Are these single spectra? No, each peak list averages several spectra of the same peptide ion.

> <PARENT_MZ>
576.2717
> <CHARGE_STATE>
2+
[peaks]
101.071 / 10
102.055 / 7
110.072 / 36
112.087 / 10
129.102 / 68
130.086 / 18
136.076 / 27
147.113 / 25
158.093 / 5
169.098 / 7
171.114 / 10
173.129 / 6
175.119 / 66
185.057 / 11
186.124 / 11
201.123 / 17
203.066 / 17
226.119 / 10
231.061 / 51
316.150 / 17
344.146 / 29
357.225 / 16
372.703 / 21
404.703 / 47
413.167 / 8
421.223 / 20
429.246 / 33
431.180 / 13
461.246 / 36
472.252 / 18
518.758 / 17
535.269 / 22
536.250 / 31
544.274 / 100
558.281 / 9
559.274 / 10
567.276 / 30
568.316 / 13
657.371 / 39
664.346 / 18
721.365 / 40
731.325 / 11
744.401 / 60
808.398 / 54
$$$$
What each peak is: 544.274 -> prec-64(2+), 175.119 -> y1, 744.401 -> y7-64, 808.398 -> y7, 231.061 -> b2, 404.703 -> y7(2+), 721.365 -> y6, 657.371 -> y6-64, 461.246 -> y8(2+), 429.246 -> y8-64(2+), 536.250 -> y4, 344.146 -> b3, 372.703 -> y7-64(2+), 421.223 -> y3, 472.252 -> y4-64, 664.346 -> y5, 201.123 -> internal LS, 518.758 -> y9(2+), 316.150 -> a3, 203.066 -> a2, 357.225 -> y3-64, 431.180 -> b4, 186.124 -> internal GK, 731.325 -> b7, 112.087 -> imm. R-17, 413.167 -> b4-18, 173.129 -> internal LS-28, 158.093 -> y1-17
Suggested sequence: DDLSGKDVM[Oxidation]R
Reliability: confident, 99%
Other possibilities: n/a
PTMs: oxidation on M9 | Formula: C45H78N14O19S | Calculated monoisotopic mass: 1150.5288 Da | Protein match: Bifunctional aspartokinase/homoserine dehydrogenase 2 (metL, P00562) | Order not fixed by the main ion series: V8-M9

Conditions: Material from Escherichia coli was analysed. The peptide ions were fragmented by HCD.